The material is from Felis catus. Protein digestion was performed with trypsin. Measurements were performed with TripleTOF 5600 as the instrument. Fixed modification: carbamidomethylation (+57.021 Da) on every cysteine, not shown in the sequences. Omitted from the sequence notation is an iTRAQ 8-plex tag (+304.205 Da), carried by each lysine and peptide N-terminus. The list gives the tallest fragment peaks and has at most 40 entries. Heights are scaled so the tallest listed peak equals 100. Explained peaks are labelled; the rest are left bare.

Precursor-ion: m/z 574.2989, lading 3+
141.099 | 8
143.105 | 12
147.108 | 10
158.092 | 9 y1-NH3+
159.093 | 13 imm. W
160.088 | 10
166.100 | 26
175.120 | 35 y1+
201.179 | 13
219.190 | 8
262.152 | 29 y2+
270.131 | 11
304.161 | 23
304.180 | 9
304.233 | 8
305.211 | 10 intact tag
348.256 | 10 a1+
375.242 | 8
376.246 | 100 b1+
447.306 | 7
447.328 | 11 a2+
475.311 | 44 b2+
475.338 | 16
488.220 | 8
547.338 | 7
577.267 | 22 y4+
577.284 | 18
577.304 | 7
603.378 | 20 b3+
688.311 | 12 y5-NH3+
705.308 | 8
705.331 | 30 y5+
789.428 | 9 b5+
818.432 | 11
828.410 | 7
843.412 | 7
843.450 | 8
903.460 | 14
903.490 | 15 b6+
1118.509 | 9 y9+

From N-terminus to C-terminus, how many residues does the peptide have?
12 amino acid residues.

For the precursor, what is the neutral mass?
Multiplying (m/z − 1.00728) by 3 gives a neutral mass of 1719.875 Da.

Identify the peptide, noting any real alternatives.
AVQEGNIQWESR (99%)

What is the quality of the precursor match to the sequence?
The mass error is -5.7 ppm, as the calculated m/z is 574.3022.

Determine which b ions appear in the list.
b1, b2, b3, b5 and b6.

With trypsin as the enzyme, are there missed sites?
No missed sites.

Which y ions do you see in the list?
y1, y2, y4, y5 and y9.